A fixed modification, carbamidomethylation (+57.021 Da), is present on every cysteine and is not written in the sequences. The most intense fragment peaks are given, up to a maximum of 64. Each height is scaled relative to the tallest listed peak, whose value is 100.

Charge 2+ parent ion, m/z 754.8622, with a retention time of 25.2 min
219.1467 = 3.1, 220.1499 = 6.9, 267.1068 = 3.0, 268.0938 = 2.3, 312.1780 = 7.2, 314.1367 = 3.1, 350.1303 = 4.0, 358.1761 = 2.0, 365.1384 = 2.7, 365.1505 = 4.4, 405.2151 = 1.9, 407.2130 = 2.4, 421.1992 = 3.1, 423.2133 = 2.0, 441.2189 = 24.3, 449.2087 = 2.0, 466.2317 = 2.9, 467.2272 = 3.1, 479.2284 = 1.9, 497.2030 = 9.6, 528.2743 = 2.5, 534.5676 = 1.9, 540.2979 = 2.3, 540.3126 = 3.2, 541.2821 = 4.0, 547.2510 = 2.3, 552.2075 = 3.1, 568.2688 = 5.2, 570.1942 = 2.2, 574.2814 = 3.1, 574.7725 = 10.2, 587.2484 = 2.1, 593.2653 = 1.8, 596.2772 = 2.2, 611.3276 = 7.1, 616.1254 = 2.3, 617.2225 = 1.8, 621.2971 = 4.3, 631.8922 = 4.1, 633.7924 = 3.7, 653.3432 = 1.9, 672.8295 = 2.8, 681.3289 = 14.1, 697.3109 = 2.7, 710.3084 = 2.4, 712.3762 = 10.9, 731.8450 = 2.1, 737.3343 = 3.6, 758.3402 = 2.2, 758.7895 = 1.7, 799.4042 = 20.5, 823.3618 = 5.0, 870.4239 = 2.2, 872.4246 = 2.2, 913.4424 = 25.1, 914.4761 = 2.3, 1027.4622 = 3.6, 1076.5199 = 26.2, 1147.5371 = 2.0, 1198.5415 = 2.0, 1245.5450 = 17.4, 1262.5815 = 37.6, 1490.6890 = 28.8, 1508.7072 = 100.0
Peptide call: FVN[Deamidated]AYNSTAVEHR
Confidence in the match: 98%
PTMs: deamidation on N3
Elemental formula: C66H97N19O22
Precursor error: +2.8 ppm
Bonds covered: 11 of 12
Protein: TonB-linked outer membrane protein, SusC/RagA family (SAMN05444388_101374, A0A1M5GE35)
Position in protein: 576-588
Species: Flavobacterium johnsoniae
Measured neutral mass: 1507.710 Da
Order not fixed by the main ion series: H12-R13
Labelled peaks: 312.1780 -> y2 | 441.2189 -> y3 | 540.2979 -> y4 | 611.3276 -> y5 | 712.3762 -> y6 | 799.4042 -> y7 | 913.4424 -> y8 | 1076.5199 -> y9 | 1147.5371 -> y10 | 574.2814 -> y10²⁺ | 1262.5815 -> y11 | 681.3289 -> y12²⁺ | 596.2772 -> b5 | 710.3084 -> b6 | 423.2133 -> y3-H2O | 1245.5450 -> y11-NH3 | 219.1467 -> a2

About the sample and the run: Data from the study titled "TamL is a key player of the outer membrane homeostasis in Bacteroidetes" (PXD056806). The biological material was derived from Flavobacterium johnsoniae. The sample: medium: CYE medium. For digestion, trypsin was used. Source instrument: timsTOF Pro.